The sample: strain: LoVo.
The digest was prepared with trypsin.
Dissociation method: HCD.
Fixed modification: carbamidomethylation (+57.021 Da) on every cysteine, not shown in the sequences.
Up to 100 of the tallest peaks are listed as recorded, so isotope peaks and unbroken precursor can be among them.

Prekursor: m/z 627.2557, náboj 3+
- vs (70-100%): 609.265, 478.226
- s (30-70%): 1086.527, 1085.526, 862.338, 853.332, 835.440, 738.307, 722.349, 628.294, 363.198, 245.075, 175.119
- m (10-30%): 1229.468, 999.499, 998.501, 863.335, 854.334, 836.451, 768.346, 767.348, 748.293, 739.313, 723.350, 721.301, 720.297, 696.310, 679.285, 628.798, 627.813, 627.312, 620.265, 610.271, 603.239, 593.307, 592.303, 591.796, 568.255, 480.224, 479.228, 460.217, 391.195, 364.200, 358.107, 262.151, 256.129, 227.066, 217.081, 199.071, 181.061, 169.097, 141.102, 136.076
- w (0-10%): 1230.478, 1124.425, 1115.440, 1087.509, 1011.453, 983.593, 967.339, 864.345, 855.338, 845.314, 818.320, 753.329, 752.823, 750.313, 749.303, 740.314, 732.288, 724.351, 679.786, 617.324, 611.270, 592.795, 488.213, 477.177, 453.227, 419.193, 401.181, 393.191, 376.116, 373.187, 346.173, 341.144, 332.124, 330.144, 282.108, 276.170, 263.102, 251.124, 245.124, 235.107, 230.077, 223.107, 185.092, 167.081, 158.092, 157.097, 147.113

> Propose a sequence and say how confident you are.
EDMFKDNFDEMDTSR [very strong]

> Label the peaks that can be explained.
y4 478.226
y5 609.265
y3 363.198
y6 738.307
y7 853.332
b7-H2O 862.338
b2 245.075
y1 175.119
y7 isotope 854.334
y4 isotope 479.228
y6 isotope 739.313
b2-H2O 227.066
y11 2+ 679.285
y6-H2O 720.297
y5 isotope 610.271
b3-H2O 358.107
b7-H2O isotope 863.335
b6-H2O 748.293
a2 217.081
y2 262.151
y10 1229.468
y3 isotope 364.200
y6-H2O isotope 721.301
y4-H2O 460.217
int. FKD 391.195
y11 2+ isotope 679.786
b9-H2O 1124.425
y6 2nd isotope 740.314
y7 2nd isotope 855.338
int. FK 276.170
int. DN 230.077
b7-H2O 2nd isotope 864.345
b3 376.116
y10 isotope 1230.478
y12 2+ 752.823
y1-NH3 158.092
b6-H2O isotope 749.303
int. FD 263.102
y12 2+ isotope 753.329
y3-NH3 346.173
int. FD-CO 235.107
y5 2nd isotope 611.270
y2-NH3 245.124

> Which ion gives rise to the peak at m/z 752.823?
The peak at m/z 752.823 is the ion y12 2+, which here means the last 12 residues (FKDNFDEMDTSR), charge 2+.